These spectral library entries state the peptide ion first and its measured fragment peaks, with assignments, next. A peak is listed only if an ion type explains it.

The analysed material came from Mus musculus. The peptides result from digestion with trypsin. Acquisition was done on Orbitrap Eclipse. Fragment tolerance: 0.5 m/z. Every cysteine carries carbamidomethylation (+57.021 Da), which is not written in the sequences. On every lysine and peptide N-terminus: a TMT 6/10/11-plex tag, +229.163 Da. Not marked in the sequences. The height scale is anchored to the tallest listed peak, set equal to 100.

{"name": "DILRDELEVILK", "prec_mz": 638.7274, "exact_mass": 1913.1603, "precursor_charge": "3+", "ions": [[345.20, 31, "b1"], [364.22, 15, "b4++"], [376.23, 95, "y1"], [377.21, 14, "y1 13C"], [421.91, 50, "b5++"], [458.33, 13, "b2"], [472.53, 46, "y6++"], [486.41, 66, "b6++"], [489.35, 100, "y2"], [490.26, 30, "y2 13C"], [542.74, 11, "b7++"], [571.38, 20, "b3"], [602.43, 84, "y3"], [607.23, 84, "b8++"], [656.82, 62, "b9++"], [699.56, 22, "a4"], [701.53, 35, "y4"], [702.48, 8, "y4 13C"], [710.42, 10, "b4-NH3"], [713.34, 45, "b10++"], [770.20, 26, "b11++"], [785.64, 48, "y11++"], [812.61, 7, "y5-H2O"], [825.43, 23, "b5-NH3"], [830.52, 26, "y5"], [943.63, 21, "y6"], [944.46, 8, "y6 13C"], [954.46, 45, "b6-NH3"], [955.37, 18, "b6-NH3 13C"], [971.54, 4, "b6"], [1067.61, 6, "b7-NH3"], [1068.68, 5, "b7-NH3 13C"], [1072.69, 12, "y7"], [1073.60, 6, "y7 13C"], [1187.68, 7, "y8"], [1196.62, 27, "b8-NH3"], [1197.61, 9, "b8-NH3 13C"], [1213.63, 22, "b8"], [1214.61, 17, "b8 13C"], [1295.67, 5, "b9-NH3"], [1312.73, 25, "b9"], [1313.74, 12, "b9 13C"]]}
P(correct): 0.99